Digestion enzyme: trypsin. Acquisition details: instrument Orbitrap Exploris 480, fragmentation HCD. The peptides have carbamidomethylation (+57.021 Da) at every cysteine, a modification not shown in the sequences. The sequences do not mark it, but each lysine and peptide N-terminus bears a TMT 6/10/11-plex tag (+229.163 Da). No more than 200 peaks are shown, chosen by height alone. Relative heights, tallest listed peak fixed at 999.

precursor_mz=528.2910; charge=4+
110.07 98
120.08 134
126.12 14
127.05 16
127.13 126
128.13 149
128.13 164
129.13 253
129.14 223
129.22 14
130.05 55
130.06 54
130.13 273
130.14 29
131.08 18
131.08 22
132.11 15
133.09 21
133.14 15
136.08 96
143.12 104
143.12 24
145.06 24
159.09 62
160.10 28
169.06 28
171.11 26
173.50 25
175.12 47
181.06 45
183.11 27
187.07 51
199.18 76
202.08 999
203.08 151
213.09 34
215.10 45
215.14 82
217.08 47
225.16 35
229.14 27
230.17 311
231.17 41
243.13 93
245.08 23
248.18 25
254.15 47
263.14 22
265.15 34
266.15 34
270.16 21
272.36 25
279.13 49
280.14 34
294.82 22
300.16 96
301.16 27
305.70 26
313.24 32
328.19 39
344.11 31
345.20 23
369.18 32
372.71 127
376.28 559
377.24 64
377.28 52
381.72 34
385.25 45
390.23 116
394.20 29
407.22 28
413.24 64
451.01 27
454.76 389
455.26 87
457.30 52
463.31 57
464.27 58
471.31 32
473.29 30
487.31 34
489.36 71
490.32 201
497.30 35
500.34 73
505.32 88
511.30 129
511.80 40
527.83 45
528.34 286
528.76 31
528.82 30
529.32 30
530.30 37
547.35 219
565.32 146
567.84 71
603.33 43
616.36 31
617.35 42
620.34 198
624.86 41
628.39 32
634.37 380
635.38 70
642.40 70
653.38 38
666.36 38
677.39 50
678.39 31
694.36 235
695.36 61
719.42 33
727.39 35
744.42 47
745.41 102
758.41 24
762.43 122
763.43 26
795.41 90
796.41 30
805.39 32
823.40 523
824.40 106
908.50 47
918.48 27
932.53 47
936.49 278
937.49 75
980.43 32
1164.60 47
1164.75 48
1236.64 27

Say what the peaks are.
y1 +K 376.28
y2 +N 490.32
y4 +SG 634.37
y5 +Q 762.43
y5 2+ 381.72
y7 +GI 932.53
b1 +F 377.24
b2 +S 464.27
b3 +T 565.32
b4 +E 694.36
b5 +E 823.40
b6 +L 936.49
y2-NH3 473.29
y4-H2O 616.36
y4-NH3 617.35
y5-H2O 744.42
y5-NH3 745.41
y5-H2O 2+ 372.71
b5-H2O 805.39
b6-H2O 918.48
a4 666.36
a5 795.41
int(IEG) 300.16
int(LIEG) 413.24
F immonium 120.08
intact tag 230.17
reporter ion 126.12
reporter ion 127.13
reporter ion 128.13
reporter ion 128.13
reporter ion 129.13
reporter ion 129.14
reporter ion 130.13
reporter ion 130.14
intact tag M+1 231.17
int(IEG) M+1 301.16
y1 M+1 377.28
y4 M+1 635.38
b4 M+1 695.36
y5 M+1 763.43
a5 M+1 796.41
b5 M+1 824.40
b6 M+1 937.49

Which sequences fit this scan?
1. FSTEELIEGIQSGNK (99%)

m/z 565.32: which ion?
m/z 565.32 is identified as b3, representing the first 3 residues (FST), charge 1+.